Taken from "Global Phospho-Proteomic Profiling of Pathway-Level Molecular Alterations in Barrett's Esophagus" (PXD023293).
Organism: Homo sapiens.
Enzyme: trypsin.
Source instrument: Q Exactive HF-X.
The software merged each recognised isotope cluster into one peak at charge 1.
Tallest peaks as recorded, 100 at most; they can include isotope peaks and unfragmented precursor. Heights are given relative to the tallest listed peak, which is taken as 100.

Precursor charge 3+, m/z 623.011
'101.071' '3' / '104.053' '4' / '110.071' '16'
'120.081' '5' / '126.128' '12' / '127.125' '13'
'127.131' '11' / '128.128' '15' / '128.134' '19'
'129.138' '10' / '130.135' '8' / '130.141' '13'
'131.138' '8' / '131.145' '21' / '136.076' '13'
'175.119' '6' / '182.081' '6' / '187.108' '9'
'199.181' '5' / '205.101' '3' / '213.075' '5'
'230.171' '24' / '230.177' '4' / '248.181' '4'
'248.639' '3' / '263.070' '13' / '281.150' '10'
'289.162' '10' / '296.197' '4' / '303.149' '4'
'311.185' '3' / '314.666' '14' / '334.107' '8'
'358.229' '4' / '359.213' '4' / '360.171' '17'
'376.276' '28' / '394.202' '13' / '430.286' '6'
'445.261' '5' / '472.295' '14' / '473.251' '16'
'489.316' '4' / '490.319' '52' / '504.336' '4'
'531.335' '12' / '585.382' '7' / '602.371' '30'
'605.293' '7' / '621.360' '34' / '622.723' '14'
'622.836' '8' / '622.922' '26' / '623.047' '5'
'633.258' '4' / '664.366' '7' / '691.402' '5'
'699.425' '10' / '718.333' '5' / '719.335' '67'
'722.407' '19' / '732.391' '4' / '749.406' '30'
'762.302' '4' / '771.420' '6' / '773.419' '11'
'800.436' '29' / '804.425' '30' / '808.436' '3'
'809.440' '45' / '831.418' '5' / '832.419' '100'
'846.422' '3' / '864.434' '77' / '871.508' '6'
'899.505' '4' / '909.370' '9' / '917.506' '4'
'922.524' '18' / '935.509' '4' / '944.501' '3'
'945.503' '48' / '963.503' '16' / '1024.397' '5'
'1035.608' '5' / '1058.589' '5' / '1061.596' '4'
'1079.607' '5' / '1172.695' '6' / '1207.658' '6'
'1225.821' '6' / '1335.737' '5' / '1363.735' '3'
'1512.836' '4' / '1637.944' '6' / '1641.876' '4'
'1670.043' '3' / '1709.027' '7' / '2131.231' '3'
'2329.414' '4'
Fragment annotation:
immonium Q 101.071
immonium M 104.053
reporter 126.128
reporter 127.125
reporter 127.131
reporter 128.128
reporter 128.134
reporter 129.138
reporter 130.135
reporter 130.141
reporter 131.138
reporter 131.145
whole tag 230.171
y3++ 311.185
b1 358.229
y1 376.276
b2 445.261
y2 490.319
b3 605.293
y3 621.360
b4 719.335
y4 722.407
a5 804.425
y5 809.440
b5 832.419
a6 917.506
y6 922.524
b6 945.503
y7 1035.608
b7 1058.589
Putative peptide: [+229.1629]-QSC[+57.0215]NILISTMNK[+229.1629] (confidence 99%)
Chemical formula: C73[13C]8H141N19[15N]2O24S2
Share of listed intensity explained: 50%
Cleavages seen: 11 of 11
Taxon: Homo sapiens
Order not shown by the fragments: none